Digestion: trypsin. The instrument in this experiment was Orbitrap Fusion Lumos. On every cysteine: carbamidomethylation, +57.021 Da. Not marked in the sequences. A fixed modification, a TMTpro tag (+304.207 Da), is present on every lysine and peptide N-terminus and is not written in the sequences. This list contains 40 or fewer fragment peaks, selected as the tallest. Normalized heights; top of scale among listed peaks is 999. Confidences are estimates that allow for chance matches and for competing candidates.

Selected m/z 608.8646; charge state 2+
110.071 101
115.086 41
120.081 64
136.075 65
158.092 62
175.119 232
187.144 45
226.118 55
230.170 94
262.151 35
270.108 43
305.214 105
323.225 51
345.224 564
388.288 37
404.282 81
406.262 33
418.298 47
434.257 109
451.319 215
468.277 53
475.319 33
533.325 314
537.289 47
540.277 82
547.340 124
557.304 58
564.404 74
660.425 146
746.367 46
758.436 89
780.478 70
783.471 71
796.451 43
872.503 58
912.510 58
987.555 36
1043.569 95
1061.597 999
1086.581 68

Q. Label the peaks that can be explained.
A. 175.119 -> y1+ +R, 345.224 -> y3+ +GL, 557.304 -> y5+ +PN[+0.9840], 783.471 -> y7+ +LL, 434.257 -> b1+ +E, 547.340 -> b2+ +L, 660.425 -> b3+ +L, 872.503 -> b5+ +PN[+0.9840], 158.092 -> y1-NH3+, 540.277 -> y5-NH3+, 406.262 -> a1+, 270.108 -> PN[+0.9840]G internal, 305.214 -> cleaved tag

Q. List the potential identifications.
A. ELLPN[+0.9840]GLR - 98%